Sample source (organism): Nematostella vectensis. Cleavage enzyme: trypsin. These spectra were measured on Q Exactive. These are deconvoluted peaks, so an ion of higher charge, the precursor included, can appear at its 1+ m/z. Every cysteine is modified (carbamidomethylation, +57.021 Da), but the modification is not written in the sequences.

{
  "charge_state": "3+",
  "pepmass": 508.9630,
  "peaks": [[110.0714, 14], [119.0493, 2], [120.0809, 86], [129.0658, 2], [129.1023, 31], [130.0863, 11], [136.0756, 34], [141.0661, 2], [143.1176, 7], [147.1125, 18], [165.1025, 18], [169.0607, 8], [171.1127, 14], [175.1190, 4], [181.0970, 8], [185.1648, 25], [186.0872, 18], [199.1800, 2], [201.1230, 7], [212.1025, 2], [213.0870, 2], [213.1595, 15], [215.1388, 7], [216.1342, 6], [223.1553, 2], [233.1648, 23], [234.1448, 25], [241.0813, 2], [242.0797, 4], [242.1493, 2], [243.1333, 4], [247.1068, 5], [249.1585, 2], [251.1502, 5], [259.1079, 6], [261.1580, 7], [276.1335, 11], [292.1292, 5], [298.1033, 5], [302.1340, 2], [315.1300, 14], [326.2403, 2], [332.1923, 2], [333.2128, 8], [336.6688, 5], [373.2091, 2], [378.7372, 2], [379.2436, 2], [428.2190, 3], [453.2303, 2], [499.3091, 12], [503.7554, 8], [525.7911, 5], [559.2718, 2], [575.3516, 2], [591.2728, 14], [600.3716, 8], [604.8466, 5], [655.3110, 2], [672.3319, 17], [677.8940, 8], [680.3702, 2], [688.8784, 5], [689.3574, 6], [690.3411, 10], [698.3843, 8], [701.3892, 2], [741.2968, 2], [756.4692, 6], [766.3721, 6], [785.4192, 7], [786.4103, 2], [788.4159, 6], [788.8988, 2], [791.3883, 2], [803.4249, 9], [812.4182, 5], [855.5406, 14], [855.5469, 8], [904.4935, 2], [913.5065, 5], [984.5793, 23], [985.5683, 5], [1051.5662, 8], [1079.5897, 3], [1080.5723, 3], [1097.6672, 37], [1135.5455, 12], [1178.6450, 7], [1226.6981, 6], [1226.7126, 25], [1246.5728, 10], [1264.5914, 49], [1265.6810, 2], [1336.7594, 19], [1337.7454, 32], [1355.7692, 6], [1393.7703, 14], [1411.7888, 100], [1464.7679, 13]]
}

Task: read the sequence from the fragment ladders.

With a charge of 3+, the precursor at m/z 508.9630 amounts to 1523.867 Da as a neutral molecule.

y series, C-terminal end first, starting from the mass of water plus a proton (19.018):
y1 147.1125: +128.0947 = K
y2 234.1448: +87.0323 = S
y3 333.2128: +99.0680 = V
y? 600.3716: +267.1588 = an open gap
y? 756.4692: +156.0976 = R
y? 855.5406: +99.0714 = V
y? 984.5793: +129.0387 = E
y? 1097.6672: +113.0879 = L/I
y? 1226.7126: +129.0454 = E
y? 1411.7888: +185.0762 = tentatively A + N, or G + Q, order unknown
Last y -> MH+ (whole peptide): 113.09 = L/I

Beginning at a proton (1.007), read the b ions from the N-terminus:
b2 171.1127: +170.1054 = tentatively A + V, or G + L/I, order unknown
b4 428.2190: +257.1063 = tentatively A + W, or E + Q, order unknown
b? 1079.5897: +651.3707 = an open gap

Given the precursor mass, the b ion at 171.1127 and the y ion at 1411.7888 break bonds that are 57.02 apart: G
Given the precursor mass, the b ion at 171.1127 and the y ion at 1226.7126 break bonds that are 128.06 apart: Q
Given the precursor mass, the b ion at 1079.5897 and the y ion at 600.3716 break bonds that are 154.08 apart: tentatively G + P, order unknown
Given the precursor mass, the b ion at 1079.5897 and the y ion at 333.2128 break bonds that are 113.08 apart: L/I

Together the steps give LGQELEVR<gap 154.08>LVSK, with each open stretch written as its mass. Leu and Ile weigh the same, so both are written L.

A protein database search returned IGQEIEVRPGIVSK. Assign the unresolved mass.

154.08 = PG (calculated 154.074)
Its calculated mass is 1523.867 Da, and the precursor gives 1523.867.

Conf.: 99%
Interpreted peaks: 129.1023: y1-H2O; 130.0863: y1-NH3; 143.1176: a2; 147.1125: y1; 171.1127: b2; 215.1388: y4-NH3²⁺; 216.1342: y2-H2O; 234.1448: y2; 315.1300: int GQE; 333.2128: y3; 378.7372: y7²⁺; 428.2190: b4; 600.3716: y6; 604.8466: y11-H2O²⁺; 677.8940: y12²⁺; 756.4692: y7; 855.5406: y8; 984.5793: y9; 1079.5897: b10; 1097.6672: y10; 1226.7126: y11; 1336.7594: y12-H2O; 1337.7454: y12-NH3; 1393.7703: y13-H2O; 1411.7888: y13